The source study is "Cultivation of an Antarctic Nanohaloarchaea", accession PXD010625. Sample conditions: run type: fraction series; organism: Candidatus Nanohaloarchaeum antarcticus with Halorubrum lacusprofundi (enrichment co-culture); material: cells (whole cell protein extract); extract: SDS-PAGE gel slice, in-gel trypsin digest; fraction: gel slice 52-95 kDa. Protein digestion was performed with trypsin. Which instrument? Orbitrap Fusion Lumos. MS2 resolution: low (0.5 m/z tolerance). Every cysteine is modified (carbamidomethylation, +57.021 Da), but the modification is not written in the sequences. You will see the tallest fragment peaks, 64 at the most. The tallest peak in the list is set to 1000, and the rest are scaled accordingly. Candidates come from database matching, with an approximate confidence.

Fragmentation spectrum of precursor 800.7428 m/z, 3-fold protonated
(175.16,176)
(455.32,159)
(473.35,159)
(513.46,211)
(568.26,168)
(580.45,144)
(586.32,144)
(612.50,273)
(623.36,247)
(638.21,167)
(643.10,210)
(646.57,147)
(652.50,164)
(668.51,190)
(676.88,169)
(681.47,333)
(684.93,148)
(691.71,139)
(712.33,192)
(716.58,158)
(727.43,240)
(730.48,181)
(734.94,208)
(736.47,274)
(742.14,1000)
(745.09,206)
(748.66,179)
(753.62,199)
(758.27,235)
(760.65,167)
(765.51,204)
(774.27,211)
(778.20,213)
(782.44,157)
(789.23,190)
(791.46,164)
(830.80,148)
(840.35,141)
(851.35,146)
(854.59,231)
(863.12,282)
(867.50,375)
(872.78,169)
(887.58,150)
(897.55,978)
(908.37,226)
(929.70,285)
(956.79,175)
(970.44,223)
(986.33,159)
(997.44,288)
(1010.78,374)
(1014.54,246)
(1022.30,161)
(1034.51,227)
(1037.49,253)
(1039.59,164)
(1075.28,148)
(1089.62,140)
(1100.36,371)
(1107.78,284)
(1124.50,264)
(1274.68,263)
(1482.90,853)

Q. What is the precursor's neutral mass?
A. In daltons, 2399.207, from (m/z − 1.00728) × 3.

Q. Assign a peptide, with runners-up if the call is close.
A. TTMQDVEIPDEMIGIDVPLKR (secure)

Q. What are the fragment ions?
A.
175.16 y(1)
513.46 y(4)
612.50 y(5)
727.43 y(6)
742.14 y(13)++
840.35 y(7)
863.12 y(15)++
897.55 y(8)
970.44 y(17)++
997.44 b(9)-H2O
1010.78 y(9)
1034.51 y(18)++
1482.90 y(13)